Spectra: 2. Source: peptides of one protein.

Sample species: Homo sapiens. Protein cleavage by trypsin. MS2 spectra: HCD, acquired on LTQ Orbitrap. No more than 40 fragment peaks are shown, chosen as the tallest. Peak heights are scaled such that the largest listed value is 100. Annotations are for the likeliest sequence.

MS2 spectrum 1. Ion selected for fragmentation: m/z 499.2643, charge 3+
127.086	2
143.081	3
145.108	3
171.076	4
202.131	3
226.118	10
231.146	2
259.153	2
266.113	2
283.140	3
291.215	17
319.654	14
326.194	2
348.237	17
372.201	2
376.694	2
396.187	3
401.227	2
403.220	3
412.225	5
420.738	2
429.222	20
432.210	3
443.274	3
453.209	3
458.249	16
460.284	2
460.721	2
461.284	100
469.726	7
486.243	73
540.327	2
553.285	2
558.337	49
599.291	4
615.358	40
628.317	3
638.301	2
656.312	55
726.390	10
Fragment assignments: y1 +K[iTRAQ4plex] = 291.215, y2 +G = 348.237, y3 +P[Oxidation] = 461.284, y3^2+ = 231.146, y4 +P = 558.337, y5 +G = 615.358, y7^2+ +PQ = 420.738, b1 +[iTRAQ4plex]-G = 202.131, b2 +G = 259.153, b3 +P[Oxidation] = 372.201, b4 +G = 429.222, b5 +G = 486.243, b6 +P[Oxidation] = 599.291, b7 +G = 656.312, y3-H2O = 443.274, y4-H2O = 540.327, y6-NH3 = 726.390, y7-NH3^2+ = 412.225, b7-H2O = 638.301, a4 = 401.227, a5 = 458.249, a7 = 628.317, internal GP[Oxidation]-CO = 143.081, internal GP[Oxidation] = 171.076, internal PQ = 226.118, internal GPQ = 283.140, internal P[Oxidation]GPQ = 396.187, internal P[Oxidation]GPQG = 453.209, cleaved tag = 145.108
Best hit: [iTRAQ4plex]-GGP[Oxidation]GGP[Oxidation]GPQGPP[Oxidation]GK[iTRAQ4plex]
Posterior probability: 0.90

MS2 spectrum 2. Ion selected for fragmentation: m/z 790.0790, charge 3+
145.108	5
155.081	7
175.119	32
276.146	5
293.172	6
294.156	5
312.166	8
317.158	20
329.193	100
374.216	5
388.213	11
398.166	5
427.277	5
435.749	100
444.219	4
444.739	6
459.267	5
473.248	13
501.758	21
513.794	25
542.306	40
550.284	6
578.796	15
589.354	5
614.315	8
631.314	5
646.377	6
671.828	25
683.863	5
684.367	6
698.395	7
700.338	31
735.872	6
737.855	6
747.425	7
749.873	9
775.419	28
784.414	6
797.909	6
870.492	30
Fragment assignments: y1 +R = 175.119, y3 +GP = 329.193, y4 +D = 444.219, y7 +PGK[iTRAQ4plex] = 870.492, y7^2+ = 435.749, y9^2+ +GV = 513.794, y13^2+ = 683.863, b2 +[iTRAQ4plex]-GD = 317.158, b3 +K[iTRAQ4plex] = 589.354, b4 +G = 646.377, b5 +E = 775.419, b5^2+ = 388.213, b6^2+ +P[Oxidation] = 444.739, b7^2+ +G = 473.248, b8^2+ +G = 501.758, b9^2+ +P = 550.284, b10^2+ +G = 578.796, b11^2+ +A = 614.315, b12^2+ +D = 671.828, b13^2+ +G = 700.338, b14^2+ +V = 749.873, y3-NH3 = 312.166, a5 = 747.425, internal GP = 155.081, internal PGADG = 398.166, internal PGK[iTRAQ4plex] = 427.277, internal K[iTRAQ4plex]GE = 459.267, internal PGK[iTRAQ4plex]D = 542.306, cleaved tag = 145.108, y13^2+ iso1 = 684.367
Best hit: [iTRAQ4plex]-GDK[iTRAQ4plex]GEP[Oxidation]GGPGADGVPGK[iTRAQ4plex]DGPR
Posterior probability: 0.90

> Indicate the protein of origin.
Collagen alpha-1(III) chain (COL3A1, P02461).

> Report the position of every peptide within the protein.
GGPGGPGPQGPPGK (597-610), GDKGEPGGPGADGVPGKDGPR (741-761).

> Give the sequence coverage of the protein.
Coverage by residue: 35 of 1466 (2%).